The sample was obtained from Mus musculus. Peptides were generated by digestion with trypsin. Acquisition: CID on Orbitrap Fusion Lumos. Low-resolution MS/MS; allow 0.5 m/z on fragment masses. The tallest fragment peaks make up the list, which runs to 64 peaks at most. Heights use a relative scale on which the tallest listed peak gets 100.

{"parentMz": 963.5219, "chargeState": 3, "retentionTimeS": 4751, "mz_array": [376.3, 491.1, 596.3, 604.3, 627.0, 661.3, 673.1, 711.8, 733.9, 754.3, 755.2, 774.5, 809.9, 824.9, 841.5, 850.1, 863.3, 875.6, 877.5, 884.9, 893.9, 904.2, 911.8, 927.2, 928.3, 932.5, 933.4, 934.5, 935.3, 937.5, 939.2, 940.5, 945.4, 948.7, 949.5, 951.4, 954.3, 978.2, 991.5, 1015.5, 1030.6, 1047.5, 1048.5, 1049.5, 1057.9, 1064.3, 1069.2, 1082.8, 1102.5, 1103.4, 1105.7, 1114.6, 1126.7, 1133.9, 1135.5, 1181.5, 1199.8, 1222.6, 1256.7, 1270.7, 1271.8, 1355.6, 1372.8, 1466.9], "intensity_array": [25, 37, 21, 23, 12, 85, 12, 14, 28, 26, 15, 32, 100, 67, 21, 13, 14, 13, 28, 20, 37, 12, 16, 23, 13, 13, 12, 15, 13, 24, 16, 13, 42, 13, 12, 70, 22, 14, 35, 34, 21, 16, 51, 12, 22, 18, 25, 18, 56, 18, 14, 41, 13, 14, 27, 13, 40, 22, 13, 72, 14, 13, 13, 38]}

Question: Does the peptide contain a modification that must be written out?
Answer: Yes, this peptide has a TMT 6/10/11-plex tag on the N-terminus, carbamidomethylation on C21 and a TMT 6/10/11-plex tag on K26.

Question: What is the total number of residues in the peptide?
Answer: Residue count: 26.

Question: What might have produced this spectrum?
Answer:
1) [TMT6plex]-PGLVSASSSSPAPVSLSSGGC[Carbamidomethyl]LGLDK[TMT6plex]: very high, 99%

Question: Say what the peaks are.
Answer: 376.3: y1+ | 491.1: y2+ | 604.3: y3+ | 661.3: y4+ | 774.5: y5+ | 934.5: y6+ | 991.5: y7+ | 1048.5: y8+ | 1135.5: y9+ | 1222.6: y10+ | 711.8: y12++ | 809.9: y14++ | 893.9: y16++ | 937.5: y17++ | 596.3: b4+ | 754.3: b6+ | 841.5: b7+ | 1015.5: b9+ | 1102.5: b10+ | 1270.7: b12+ | 1466.9: b14+ | 733.9: b14++ | 877.5: b17++ | 978.2: b20++ | 1057.9: b21++ | 1114.6: b22++ | 1199.8: b24++ | 1030.6: y8-H2O+ | 824.9: b16-H2O++ | 940.5: b19-H2O++ | 1105.7: b22-H2O++ | 755.2: b6+ iso1 | 1049.5: y8+ iso1 | 1103.4: b10+ iso1 | 1271.8: b12+ iso1